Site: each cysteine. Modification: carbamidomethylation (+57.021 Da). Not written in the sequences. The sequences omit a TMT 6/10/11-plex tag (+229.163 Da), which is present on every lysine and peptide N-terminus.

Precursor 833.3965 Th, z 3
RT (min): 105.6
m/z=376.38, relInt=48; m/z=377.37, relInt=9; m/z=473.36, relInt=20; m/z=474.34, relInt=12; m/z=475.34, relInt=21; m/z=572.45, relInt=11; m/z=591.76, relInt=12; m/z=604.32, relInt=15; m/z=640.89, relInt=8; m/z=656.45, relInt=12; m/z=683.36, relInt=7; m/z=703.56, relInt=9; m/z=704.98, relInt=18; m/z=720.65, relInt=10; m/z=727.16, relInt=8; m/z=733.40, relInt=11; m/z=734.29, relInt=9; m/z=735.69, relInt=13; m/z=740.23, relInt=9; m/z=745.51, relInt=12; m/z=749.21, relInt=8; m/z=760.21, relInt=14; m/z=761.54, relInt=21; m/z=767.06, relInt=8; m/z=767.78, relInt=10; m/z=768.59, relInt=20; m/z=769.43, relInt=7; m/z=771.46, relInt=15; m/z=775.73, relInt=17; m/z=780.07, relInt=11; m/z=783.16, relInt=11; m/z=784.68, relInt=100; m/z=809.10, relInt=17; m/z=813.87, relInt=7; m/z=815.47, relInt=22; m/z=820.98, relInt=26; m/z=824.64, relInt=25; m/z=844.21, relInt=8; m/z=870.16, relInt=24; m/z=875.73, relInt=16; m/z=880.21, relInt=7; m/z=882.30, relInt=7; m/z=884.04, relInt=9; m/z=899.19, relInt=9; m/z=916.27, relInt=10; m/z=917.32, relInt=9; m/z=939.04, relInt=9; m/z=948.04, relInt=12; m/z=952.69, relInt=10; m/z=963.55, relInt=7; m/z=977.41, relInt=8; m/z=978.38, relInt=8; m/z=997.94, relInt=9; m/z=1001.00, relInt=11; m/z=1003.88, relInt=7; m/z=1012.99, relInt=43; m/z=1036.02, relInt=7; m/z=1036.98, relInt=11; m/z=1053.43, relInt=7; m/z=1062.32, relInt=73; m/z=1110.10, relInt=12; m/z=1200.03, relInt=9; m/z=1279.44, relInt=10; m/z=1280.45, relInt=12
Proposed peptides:
  SS(ph)PATS(ph)LFVELDEEEVK | 40%
  S(ph)S(ph)PATSLFVELDEEEVK | 20%
  SS(ph)PAT(ph)SLFVELDEEEVK | 15%
  SSPAT(ph)S(ph)LFVELDEEEVK | 5%
Protein: Bcl-2-like protein 13 (BCL2L13, Q9BXK5); Species: Homo sapiens
Peak labels (best match):
m/z 376.38: y1
m/z 377.37: y1 13C
m/z 475.34: y2
m/z 604.32: y3
m/z 704.98: b10++
m/z 733.40: y4 or y10++
m/z 761.54: b11++
m/z 824.64: y12-H3PO4++
m/z 899.19: b14-H3PO4++
m/z 939.04: b14-H2O++
m/z 948.04: b14++
m/z 963.55: b15-H3PO4++
m/z 977.41: y6
m/z 1062.32: b16++
m/z 1279.44: b9

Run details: Biological source: Homo sapiens. The sample: strain: HEK293T; material: cells; extract: phosphopeptide enrichment (Fe-NTA); fraction: 2. Proteolytic enzyme: trypsin. The spectra come from Orbitrap Fusion Lumos, and fragmentation was by CID. Fragment m/z values are accurate only to about 0.5.